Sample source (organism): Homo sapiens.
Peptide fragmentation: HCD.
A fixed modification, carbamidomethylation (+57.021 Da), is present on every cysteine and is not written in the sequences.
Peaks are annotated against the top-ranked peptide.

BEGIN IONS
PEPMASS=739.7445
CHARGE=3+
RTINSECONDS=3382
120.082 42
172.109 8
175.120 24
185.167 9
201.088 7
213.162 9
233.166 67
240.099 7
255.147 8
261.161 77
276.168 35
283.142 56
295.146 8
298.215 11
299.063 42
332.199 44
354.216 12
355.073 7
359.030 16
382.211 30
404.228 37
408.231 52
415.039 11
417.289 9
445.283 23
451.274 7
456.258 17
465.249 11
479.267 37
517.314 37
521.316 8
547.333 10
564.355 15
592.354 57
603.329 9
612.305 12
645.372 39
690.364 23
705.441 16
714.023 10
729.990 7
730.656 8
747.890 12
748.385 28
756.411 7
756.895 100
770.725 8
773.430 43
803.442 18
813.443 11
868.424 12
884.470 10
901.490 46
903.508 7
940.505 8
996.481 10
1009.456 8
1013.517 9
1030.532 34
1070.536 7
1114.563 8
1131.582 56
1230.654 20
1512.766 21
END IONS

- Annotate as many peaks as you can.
  175.120: y(1) +R
276.168: y(2) +T
404.228: y(3) +Q
517.314: y(4) +L
645.372: y(5) +Q
773.430: y(6) +Q
901.490: y(7) +Q
1030.532: y(8) +E
1131.582: y(9) +T
1230.654: y(10) +V
756.895: y(13)++ +PGQ
813.443: y(14)++ +I
261.161: b(2) +LF
408.231: b(3) +F
521.316: b(4) +I
592.354: b(5) +A
705.441: b(6) +I
756.411: y(6)-NH3
884.470: y(7)-NH3
1013.517: y(8)-NH3
1114.563: y(9)-NH3
747.890: y(13)-H2O++
748.385: y(13)-NH3++
233.166: a(2)
564.355: a(5)
283.142: int(PGQ)
295.146: int(FF)
298.215: int(IAI)
332.199: int(FIA)
382.211: int(PGQV)
445.283: int(FIAI)
479.267: int(FFIA)
612.305: int(PGQVTE)
120.082: imm F

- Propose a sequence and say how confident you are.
  LFFIAIPGQVTEQQQLQTR (very high, 99%)

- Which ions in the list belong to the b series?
  b2, b3, b4, b5 and b6.

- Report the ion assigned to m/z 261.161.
  The peak at m/z 261.161 is b(2): the first 2 residues (LF), charge 1+.